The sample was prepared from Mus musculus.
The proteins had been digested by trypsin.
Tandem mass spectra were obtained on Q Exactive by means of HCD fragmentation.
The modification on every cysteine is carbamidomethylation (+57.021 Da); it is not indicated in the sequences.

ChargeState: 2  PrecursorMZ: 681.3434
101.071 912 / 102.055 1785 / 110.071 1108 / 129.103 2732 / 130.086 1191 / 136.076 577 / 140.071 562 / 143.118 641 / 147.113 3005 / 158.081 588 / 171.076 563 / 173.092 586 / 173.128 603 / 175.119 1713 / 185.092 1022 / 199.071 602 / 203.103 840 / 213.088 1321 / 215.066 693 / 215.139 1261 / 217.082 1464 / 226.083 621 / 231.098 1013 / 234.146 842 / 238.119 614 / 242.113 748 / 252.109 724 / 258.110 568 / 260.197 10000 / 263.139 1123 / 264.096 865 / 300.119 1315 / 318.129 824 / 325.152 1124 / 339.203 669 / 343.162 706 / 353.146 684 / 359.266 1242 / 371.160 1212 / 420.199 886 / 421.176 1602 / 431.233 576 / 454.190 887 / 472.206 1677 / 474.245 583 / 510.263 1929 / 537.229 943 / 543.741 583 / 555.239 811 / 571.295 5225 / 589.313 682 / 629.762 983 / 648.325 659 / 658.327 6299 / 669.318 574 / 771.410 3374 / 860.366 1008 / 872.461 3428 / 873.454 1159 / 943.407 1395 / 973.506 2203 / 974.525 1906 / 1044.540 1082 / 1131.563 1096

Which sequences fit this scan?
* ETSATTLSPGAGNR, probability 0.99

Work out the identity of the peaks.
| m/z | ion |
|---|---|
| 658.327 | y7 |
| 571.295 | y6 |
| 872.461 | y9 |
| 771.410 | y8 |
| 973.506 | y10 |
| 102.055 | a1 |
| 175.119 | y1 |
| 472.206 | b5-H2O |
| 213.088 | b2-H2O |
| 300.119 | b3-H2O |
| 371.160 | b4-H2O |
| 1044.540 | y11 |
| 231.098 | b2 |
| 203.103 | a2 |
| 318.129 | b3 |
| 242.113 | int(SPG) |
| 474.245 | y5 |

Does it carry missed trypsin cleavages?
Missed sites: 0.